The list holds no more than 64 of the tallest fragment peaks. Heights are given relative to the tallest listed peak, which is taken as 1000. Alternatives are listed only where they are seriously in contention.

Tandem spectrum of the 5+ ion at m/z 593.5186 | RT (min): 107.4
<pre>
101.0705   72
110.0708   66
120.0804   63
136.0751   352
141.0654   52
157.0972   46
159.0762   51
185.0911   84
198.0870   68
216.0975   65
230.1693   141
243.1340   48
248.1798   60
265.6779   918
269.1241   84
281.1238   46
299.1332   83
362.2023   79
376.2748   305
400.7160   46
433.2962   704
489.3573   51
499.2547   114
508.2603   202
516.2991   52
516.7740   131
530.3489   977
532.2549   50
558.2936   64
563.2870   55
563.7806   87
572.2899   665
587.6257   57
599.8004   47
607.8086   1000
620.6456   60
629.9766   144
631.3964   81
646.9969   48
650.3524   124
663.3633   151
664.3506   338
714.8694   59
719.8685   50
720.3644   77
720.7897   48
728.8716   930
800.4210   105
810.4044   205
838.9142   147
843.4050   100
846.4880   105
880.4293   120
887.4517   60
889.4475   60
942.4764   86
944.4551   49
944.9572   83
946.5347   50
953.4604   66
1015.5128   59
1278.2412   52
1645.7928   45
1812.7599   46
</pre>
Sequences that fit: {"[+229.1629]-QGTFHSQQALEYGTQLVGGTTPGK[+229.1629]": "high"}
Modified residues: a TMT 6/10/11-plex tag on the N-terminus and a TMT 6/10/11-plex tag on K24
Chemical formula: C125[13C]8H209N33[15N]2O41
Mass error: +0.4 ppm
Share of listed intensity explained: 83%
Bond coverage: 17 of 23
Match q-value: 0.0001
Measured neutral mass: 2962.557 Da
Annotated peaks: imm(Q) = 101.0705 | imm(H) = 110.0708 | imm(F) = 120.0804 | imm(Y) = 136.0751 | int(GT-H2O) = 141.0654 | int(VG) = 157.0972 | int(GT) = 159.0762 | int(SQ-H2O) = 198.0870 | int(SQ) = 216.0975 | intact tag = 230.1693 | int(LE) = 243.1340 | y3++ = 265.6779 | y1 = 376.2748 | b5++ = 400.7160 | y2 = 433.2962 | b7-H2O++ = 499.2547 | b7++ = 508.2603 | b3 = 516.2991 | y3 = 530.3489 | b8-H2O++ = 563.2870 | b8-NH3++ = 563.7806 | b8++ = 572.2899 | b9++ = 607.8086 | y4 = 631.3964 | b4 = 663.3633 | b10++ = 664.3506 | b11-H2O++ = 719.8685 | b11-NH3++ = 720.3644 | b11++ = 728.8716 | b5 = 800.4210 | b12++ = 810.4044 | b13++ = 838.9142 | y7 = 846.4880 | b14-H2O++ = 880.4293 | b6 = 887.4517 | b15-H2O++ = 944.4551 | b15-NH3++ = 944.9572 | b15++ = 953.4604 | b7 = 1015.5128

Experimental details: Sample: Felis catus. The sample: material: kidney cortex. Digestion enzyme: trypsin. Spectrometer: Orbitrap Fusion Lumos.